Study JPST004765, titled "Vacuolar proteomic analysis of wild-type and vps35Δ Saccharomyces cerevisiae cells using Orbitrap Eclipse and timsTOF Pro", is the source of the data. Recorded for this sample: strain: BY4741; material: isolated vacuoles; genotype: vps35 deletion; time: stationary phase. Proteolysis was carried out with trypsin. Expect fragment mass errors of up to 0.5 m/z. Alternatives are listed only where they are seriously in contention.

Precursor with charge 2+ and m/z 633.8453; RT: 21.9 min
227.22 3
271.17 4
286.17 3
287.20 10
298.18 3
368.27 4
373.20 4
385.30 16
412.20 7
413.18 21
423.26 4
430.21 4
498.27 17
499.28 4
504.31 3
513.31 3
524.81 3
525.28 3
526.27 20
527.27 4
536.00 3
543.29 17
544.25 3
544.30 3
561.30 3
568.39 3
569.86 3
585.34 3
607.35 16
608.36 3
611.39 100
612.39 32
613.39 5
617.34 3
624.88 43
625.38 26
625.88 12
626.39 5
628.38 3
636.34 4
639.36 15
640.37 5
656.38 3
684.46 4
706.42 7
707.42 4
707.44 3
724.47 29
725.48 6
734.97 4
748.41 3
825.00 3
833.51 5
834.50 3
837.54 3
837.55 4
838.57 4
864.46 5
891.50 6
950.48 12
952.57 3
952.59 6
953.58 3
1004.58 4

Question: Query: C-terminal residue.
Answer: Arginine, R.

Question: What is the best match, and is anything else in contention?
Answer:
1. QWDLLPEPIR, probability 99%

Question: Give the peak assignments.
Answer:
271.17 y2-NH3+
287.20 a2+
298.18 b2-NH3+
368.27 y3-NH3+
385.30 y3+
412.20 b3-H2O+
413.18 b3-NH3+
430.21 b3+
525.28 b4-H2O+
526.27 b4-NH3+
527.27 b4-NH3+ M+1
543.29 b4+
544.25 b4+ M+1
569.86 y9++
611.39 y5+
612.39 y5+ M+1
624.88 precursor-H2O++
628.38 a5+
639.36 b5-NH3+
640.37 b5-NH3+ M+1
656.38 b5+
706.42 y6-H2O+
724.47 y6+
837.55 y7+
864.46 b7-H2O+
952.59 y8+
953.58 y8+ M+1

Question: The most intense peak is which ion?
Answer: m/z 611.39 = y5+; the last 5 residues (PEPIR), charge 1+.

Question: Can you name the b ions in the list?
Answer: b3, b4 and b5.

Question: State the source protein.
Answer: SWI/SNF chromatin-remodeling complex subunit SWI1 (SWI1, P09547), residues 860 to 869.